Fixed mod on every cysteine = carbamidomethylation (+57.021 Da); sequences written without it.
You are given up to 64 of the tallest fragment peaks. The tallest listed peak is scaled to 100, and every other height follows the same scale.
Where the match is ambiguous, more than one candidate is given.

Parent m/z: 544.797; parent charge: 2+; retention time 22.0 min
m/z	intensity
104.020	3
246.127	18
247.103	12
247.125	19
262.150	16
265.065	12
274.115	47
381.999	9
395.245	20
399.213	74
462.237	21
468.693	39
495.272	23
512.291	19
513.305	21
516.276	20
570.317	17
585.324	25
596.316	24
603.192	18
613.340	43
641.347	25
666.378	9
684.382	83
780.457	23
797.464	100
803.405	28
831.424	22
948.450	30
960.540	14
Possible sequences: {"QYIATIHSR": 0.99}
Molecular formula: C48H77N15O14 | Calculated mass: 1087.5774 Da | Matched intensity: 54% | From protein: Nuclear pore complex protein Nup205 (NUP205, Q92621) | Organism: Homo sapiens
Annotated peaks: 797.46 -> y7, 684.38 -> y6, 399.21 -> y3, 274.12 -> b2-H2O, 613.34 -> y5, 596.32 -> y5-NH3, 495.27 -> y4-NH3, 512.29 -> y4, 262.15 -> y2, 960.54 -> y8, 666.38 -> y6-H2O

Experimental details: organism=Homo sapiens. The study asks which C-terminal tail residues of glucagon-family class B1 GPCRs (GCGR, GIPR, GLP-1R) become phosphorylated after agonist stimulation. In this bottom-up dataset, HEK293-derived cells transiently expressing FLAG-tagged GCGR or GIPR were stimulated for 10 min with 1 µM native peptide agonist or DMSO vehicle. In a further GCGR experiment, cells were treated with a biotinylated agonist or antagonist and the receptor was enriched on streptavidin. Receptors were immunoprecipitated or enriched and digested with trypsin for phosphopeptide quantification. Sample details: strain: FreeStyle 293-F; material: cells; treatment: glucagon (1-29); dose: 1 µM; time: 10 min. Peptides were generated by digestion with trypsin.